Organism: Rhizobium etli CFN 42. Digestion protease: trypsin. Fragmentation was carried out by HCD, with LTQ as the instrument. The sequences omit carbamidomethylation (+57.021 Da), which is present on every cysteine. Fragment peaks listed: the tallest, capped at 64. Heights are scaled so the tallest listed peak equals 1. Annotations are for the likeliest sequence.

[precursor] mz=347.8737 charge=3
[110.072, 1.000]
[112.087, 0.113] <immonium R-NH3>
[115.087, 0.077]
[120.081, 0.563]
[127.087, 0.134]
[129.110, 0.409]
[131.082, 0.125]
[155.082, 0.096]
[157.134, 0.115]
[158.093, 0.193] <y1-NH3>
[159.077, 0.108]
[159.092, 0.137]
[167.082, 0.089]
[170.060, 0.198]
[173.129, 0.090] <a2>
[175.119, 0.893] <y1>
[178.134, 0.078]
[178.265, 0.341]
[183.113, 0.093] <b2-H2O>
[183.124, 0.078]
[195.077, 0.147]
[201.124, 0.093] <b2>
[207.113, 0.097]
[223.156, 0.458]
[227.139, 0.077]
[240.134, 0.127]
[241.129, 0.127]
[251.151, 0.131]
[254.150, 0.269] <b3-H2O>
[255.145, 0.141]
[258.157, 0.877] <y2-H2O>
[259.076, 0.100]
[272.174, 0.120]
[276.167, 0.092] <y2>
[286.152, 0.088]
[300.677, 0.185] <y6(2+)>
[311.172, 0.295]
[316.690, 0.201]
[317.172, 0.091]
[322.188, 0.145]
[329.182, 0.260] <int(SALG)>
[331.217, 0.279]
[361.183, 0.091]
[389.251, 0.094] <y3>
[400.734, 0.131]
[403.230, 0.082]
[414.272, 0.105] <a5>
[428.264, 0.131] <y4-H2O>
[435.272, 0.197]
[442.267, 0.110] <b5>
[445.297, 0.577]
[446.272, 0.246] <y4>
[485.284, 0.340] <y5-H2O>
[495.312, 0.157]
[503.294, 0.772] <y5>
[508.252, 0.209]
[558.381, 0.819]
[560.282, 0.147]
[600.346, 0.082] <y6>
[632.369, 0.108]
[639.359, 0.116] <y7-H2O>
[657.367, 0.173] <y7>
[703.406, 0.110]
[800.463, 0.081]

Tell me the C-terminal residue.
R (arginine).

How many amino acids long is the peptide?
It has 11 residues.

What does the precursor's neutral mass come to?
It comes to 1040.599 Da, via (m/z − 1.00728) × 3.

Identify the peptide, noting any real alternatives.
LSALGPGGLTR (very high, 99%)

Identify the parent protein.
DNA-directed RNA polymerase subunit beta (rpoB, Q2K9M4), residues 540 to 550.

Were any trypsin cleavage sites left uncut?
No.

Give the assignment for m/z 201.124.
m/z 201.124 is labelled b2, which refers to the first 2 residues (LS), charge 1+.